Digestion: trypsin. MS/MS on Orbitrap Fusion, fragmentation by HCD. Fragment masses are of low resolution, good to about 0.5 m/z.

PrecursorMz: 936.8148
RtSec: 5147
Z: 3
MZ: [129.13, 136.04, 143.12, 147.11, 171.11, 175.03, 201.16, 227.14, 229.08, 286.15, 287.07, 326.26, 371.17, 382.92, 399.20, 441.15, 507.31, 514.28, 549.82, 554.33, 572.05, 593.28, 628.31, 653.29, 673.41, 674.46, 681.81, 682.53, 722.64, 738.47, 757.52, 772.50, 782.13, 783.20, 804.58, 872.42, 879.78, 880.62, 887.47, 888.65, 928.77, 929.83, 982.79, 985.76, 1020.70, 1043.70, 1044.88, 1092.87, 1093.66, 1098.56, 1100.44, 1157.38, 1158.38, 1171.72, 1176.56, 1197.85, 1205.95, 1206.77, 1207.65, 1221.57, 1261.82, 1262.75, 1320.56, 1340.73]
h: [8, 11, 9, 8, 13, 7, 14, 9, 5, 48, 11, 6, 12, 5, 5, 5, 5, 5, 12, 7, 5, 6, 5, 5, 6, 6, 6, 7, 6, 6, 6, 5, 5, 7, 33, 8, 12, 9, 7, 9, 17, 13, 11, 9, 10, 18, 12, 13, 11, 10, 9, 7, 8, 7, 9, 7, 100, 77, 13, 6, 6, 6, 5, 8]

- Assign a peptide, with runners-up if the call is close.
  GLDIPEVDLVVQSCPPKDVESYIHR, probability 0.99

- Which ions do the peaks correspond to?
  y1+: 175.03
y6+: 804.58
y11+: 1340.73
y12++: 722.64
y15++: 879.78
y16++: 928.77
y17++: 985.76
y19++: 1092.87
y20++: 1157.38
y21++: 1205.95
b2+: 171.11
b3+: 286.15
b4+: 399.20
a2+: 143.12
a4+: 371.17
imm(Y): 136.04

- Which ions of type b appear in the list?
  b2, b3 and b4.

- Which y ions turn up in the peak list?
  y1, y6, y11, y12, y15, y16, y17, y19, y20 and y21.